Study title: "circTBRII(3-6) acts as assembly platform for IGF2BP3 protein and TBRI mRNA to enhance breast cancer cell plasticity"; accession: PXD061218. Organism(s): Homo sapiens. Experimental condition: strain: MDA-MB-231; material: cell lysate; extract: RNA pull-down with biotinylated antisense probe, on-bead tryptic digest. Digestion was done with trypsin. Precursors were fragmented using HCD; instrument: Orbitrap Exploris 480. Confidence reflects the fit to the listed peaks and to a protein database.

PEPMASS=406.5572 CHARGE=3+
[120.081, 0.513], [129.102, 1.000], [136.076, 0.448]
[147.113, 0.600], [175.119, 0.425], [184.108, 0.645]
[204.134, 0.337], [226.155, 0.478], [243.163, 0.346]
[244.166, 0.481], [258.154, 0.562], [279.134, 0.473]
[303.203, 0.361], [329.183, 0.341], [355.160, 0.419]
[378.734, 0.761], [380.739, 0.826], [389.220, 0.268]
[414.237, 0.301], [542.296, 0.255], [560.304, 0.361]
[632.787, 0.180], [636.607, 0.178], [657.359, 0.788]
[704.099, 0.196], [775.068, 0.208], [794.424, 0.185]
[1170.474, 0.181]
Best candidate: KIM(ox)ATPEQVGK
Match probability: 0.99
Formula: C52H92N14O17S
Calculated monoisotopic mass: 1216.6486 Da
Precursor error: +1.0 ppm
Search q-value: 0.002
Protein: X-ray repair cross-complementing protein 6 (XRCC6, P12956)
Species: Homo sapiens
Precursor neutral mass: 1216.650 Da
Order taken from the database: K1-M3, A4-T5, E7-Q8
Ions assigned: 129.102 y1-H2O, 147.113 y1, 204.134 y2, 303.203 y3, 329.183 y6^2, 355.160 internal PEQ, 389.220 b3, 414.237 y4-NH3, 542.296 y5-H2O, 560.304 y5, 657.359 y6